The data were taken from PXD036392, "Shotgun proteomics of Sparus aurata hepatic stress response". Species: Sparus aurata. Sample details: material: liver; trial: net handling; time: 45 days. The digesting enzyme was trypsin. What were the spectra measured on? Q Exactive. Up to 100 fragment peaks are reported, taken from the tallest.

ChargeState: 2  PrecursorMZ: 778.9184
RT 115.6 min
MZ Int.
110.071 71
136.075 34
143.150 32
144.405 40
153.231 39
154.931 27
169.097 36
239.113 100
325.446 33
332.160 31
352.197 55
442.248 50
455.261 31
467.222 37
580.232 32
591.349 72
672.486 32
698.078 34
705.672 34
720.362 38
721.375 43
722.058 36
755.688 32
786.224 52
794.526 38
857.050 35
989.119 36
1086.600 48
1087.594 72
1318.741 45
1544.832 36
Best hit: THLDLSGELPSFLK, probability 90%
Modified residues: none | Chemical formula: C71H113N17O22 | Error: -1.5 ppm | Bond coverage: 4 of 13 | Protein: malate synthase (ugl, A0A671VCU3) | Position in protein: 90-103 | Taxon: Sparus aurata
Identified fragments: [(110.071, "imm H"), (239.113, "b2"), (332.160, "internal PSF"), (352.197, "b3"), (467.222, "b4"), (591.349, "y5")]